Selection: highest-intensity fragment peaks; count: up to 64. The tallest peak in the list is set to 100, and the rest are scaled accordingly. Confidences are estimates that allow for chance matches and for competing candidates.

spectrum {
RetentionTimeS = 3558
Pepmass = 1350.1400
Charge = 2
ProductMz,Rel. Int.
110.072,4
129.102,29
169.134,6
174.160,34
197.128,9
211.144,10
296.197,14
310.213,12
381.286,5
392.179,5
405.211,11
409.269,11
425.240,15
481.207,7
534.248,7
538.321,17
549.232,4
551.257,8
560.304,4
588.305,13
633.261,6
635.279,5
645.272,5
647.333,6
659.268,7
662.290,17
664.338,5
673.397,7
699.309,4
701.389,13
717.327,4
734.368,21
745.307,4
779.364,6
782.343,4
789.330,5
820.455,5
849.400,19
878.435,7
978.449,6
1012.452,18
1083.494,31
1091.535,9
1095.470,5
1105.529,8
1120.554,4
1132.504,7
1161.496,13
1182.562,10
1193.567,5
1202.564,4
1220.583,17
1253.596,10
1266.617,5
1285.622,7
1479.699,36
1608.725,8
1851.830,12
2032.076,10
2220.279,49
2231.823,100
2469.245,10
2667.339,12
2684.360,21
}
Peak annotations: y4 (405.211), y5 (534.248), y6 (647.333), y7 (734.368), y8 (849.400), y9 (1012.452), y10 (1083.494), y11 (1182.562), y12 (1253.596), y14 (1479.699), y15 (1608.725), y18 (1851.830), b2 (211.144), b3 (310.213), b5 (538.321), b6 (701.389), b10 (1091.535), b11 (1220.583), y1-H2O (129.102), b11-H2O (1202.564), int(PVV) (296.197), int(VEY) (392.179), int(PVVE) (425.240), int(PVVEY) (588.305)
Peptide matches:
  IPVVEYFGGEEPEAVAYDSLESGNK, 99%
Theoretical neutral mass: 2698.2650 Da
Precursor mass error: +0.2 ppm
Bonds covered: 16 of 24
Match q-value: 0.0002
Neutral mass: 2698.265 Da

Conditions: Proteins were cut into peptides with trypsin.